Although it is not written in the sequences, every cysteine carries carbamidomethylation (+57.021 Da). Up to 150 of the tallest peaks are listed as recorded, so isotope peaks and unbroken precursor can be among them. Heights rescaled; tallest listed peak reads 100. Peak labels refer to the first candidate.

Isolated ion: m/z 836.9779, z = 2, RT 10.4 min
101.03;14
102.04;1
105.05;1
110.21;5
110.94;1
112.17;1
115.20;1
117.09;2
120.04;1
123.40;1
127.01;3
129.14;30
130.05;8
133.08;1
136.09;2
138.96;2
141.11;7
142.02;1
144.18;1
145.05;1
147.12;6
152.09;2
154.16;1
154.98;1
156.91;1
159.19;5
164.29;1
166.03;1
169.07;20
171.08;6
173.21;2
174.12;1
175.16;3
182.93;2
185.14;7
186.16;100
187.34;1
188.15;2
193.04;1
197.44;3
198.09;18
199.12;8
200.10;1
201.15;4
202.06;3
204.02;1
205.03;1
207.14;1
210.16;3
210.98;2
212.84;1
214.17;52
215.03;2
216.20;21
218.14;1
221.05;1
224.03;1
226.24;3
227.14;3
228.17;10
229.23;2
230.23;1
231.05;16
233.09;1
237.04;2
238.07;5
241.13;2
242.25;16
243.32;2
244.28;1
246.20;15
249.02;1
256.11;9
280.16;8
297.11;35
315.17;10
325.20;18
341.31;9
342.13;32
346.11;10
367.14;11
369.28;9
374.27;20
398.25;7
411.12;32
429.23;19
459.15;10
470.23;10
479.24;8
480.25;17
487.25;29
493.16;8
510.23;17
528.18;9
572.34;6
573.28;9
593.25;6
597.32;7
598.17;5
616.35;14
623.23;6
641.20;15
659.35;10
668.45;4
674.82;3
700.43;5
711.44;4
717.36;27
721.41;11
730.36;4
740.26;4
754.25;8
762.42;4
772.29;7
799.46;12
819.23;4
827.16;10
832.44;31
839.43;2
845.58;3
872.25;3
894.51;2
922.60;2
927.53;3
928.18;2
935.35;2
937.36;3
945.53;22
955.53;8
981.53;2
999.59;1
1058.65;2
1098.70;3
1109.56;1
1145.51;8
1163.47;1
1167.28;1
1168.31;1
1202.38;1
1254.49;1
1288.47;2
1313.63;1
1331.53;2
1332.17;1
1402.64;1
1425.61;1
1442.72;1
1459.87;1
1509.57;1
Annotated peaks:
y1	147.12
y2	246.20
y3	374.27
y4	487.25
y5	616.35
y6	717.36
y7	832.44
y8	945.53
y10^2+	573.28
y13^2+	730.36
b2	214.17
b3	342.13
b4	429.23
b5	528.18
y1-H2O	129.14
y2-H2O	228.17
y4-NH3	470.23
y8-H2O	927.53
y13-H2O^2+	721.41
b3-NH3	325.20
b4-H2O	411.12
b5-H2O	510.23
b6-H2O	597.32
b7-NH3	711.44
a2	186.16
Suggested sequence: NVQSVSIIDTELKVK
Confidence: very strong
Other possibilities: n/a
Cleavages seen: 12 of 14
Order not fixed by the main ion series: N1-V2, S6-I7

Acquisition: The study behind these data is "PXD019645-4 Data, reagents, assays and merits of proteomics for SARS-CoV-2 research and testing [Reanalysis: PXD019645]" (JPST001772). Digestion protease: trypsin. Recorded on Orbitrap Fusion Lumos. Fragment masses are of low resolution, good to about 0.5 m/z.